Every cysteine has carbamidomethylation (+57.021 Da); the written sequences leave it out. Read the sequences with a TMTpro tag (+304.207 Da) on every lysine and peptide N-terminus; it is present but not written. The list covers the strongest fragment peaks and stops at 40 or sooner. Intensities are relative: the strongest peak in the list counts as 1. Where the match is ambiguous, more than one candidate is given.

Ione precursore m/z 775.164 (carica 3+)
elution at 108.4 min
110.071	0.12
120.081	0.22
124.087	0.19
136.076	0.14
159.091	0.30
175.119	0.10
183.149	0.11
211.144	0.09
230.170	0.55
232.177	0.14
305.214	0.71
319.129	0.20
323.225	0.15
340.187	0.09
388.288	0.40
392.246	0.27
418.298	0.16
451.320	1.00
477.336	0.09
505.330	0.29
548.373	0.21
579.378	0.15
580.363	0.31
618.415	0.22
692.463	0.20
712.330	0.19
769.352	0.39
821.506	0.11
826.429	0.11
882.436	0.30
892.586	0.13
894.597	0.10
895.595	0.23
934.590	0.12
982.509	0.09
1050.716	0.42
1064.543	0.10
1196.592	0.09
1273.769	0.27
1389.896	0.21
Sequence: SLLKPLELELQK
Conf.: 0.99
Lower-ranked matches: nothing close
Formula: C89[13C]21H190N18[15N]6O28
Theoretical neutral mass: 2322.4708 Da
Explained intensity: 45%
Backbone bonds with an ion: 9 of 11
Measured neutral mass: 2322.470 Da
Order not fixed by the main ion series: P5-E7
Peak labels:
* 305.21 = cleaved tag
* 340.19 = internal PLE
* 392.25 = b_1
* 451.32 = y_1
* 477.34 = a_2
* 505.33 = b_2
* 579.38 = y_2
* 618.42 = b_3
* 692.46 = y_3
* 821.51 = y_4
* 934.59 = y_5
* 1050.72 = b_4
* 1273.77 = y_8
* 1389.90 = b_7

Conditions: Taxonomy: Mus musculus. enzyme=trypsin. Mass spectrometer used: Orbitrap Fusion Lumos.